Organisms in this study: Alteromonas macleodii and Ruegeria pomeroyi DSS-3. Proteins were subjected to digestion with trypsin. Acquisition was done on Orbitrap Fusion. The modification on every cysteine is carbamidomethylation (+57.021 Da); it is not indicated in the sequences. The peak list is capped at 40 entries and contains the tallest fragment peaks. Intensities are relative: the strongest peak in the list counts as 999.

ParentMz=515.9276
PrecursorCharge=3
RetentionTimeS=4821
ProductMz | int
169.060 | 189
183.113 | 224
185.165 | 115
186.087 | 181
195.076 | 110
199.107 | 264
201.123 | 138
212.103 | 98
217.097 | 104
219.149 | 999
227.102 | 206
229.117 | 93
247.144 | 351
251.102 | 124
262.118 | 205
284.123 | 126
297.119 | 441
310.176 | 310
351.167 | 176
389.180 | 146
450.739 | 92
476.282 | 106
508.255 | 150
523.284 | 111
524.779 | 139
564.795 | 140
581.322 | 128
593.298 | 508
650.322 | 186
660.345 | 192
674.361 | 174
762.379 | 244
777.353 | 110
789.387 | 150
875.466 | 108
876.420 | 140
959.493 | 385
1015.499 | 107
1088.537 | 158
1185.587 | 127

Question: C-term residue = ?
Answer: That is lysine (K).

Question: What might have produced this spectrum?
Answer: VFNPEGLEHNVYK (confidence 0.99)

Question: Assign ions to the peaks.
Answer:
199.107 → internal-PE-CO
212.103 → internal-NP
219.149 → a2
227.102 → internal-PE
247.144 → b2
262.118 → internal-FN
284.123 → internal-PEG
310.176 → y2
523.284 → y4
593.298 → y10²⁺
650.322 → y11²⁺
660.345 → y5
789.387 → y6
959.493 → y8
1088.537 → y9
1185.587 → y10